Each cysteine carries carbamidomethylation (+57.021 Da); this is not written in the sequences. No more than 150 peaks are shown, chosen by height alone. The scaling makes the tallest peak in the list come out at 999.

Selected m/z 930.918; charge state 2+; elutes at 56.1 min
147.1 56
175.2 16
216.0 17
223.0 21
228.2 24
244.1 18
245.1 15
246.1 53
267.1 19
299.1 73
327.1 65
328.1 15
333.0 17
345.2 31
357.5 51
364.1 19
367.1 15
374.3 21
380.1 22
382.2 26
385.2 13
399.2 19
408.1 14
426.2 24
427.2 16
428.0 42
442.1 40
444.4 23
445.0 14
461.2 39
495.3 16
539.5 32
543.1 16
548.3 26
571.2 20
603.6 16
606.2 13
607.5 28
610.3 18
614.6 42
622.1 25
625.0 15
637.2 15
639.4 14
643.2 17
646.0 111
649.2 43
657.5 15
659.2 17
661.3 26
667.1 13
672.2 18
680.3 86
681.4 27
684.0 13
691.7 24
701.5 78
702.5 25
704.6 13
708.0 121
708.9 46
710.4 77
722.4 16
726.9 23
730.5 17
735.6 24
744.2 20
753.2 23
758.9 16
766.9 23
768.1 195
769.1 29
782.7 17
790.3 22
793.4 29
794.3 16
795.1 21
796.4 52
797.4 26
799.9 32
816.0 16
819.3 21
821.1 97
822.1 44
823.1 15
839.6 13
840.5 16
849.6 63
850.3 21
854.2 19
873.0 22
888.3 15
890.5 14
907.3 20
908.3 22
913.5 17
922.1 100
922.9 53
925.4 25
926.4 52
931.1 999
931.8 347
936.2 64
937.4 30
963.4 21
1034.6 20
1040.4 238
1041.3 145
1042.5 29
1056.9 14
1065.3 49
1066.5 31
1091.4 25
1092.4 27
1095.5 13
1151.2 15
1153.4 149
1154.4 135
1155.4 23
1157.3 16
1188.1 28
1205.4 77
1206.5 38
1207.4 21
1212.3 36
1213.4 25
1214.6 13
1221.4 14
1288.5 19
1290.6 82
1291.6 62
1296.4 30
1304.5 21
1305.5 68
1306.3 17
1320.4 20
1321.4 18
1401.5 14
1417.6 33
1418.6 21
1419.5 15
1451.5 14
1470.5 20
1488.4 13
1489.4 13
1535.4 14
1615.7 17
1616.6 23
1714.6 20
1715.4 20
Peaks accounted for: y1 +K (147.1), y2 +V (246.1), y3 +Q (374.3), y4 +S (461.2), y5 +S (548.3), y6 +T (649.2), y7 +F (796.4), y8 +E (925.4), y9 +D (1040.4), y10 +I (1153.4), y11 +H (1290.6), y11++ (646.0), y12++ +E (710.4), y13++ +D (768.1), b2 +YY (327.1), b3 +D (442.1), b4 +E (571.2), b5 +H (708.0), b6 +I (821.1), b7 +D (936.2), b8 +E (1065.3), b9 +F (1212.3), b13 (1615.7), b14 +V (1714.6), y8-H2O (907.3), y12-H2O (1401.5), a2 (299.1), a4 (543.1), a6 (793.4), parent-H2O++ (922.1), b5 isotope (708.9), y7 isotope (797.4), b6 isotope (822.1), y9 isotope (1041.3), y10 isotope (1154.4), b9 isotope (1213.4), y11 isotope (1291.6)
Peptide call: YYDEHIDEFTSSQVK (confidence 99%)
Cleavages seen: 13 of 14
Organism: Filifactor alocis
Observed mass: 1859.821 Da

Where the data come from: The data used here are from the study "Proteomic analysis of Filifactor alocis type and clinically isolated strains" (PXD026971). The sample comes from Filifactor alocis. Experimental condition: material: cells; medium: fastidious anaerobe agar; time: 3 days; extract: tryptic digest (PreOmics iST). Protease used: trypsin. Which instrument and fragmentation? Orbitrap Fusion and HCD. MS2 resolution: low (0.5 m/z tolerance).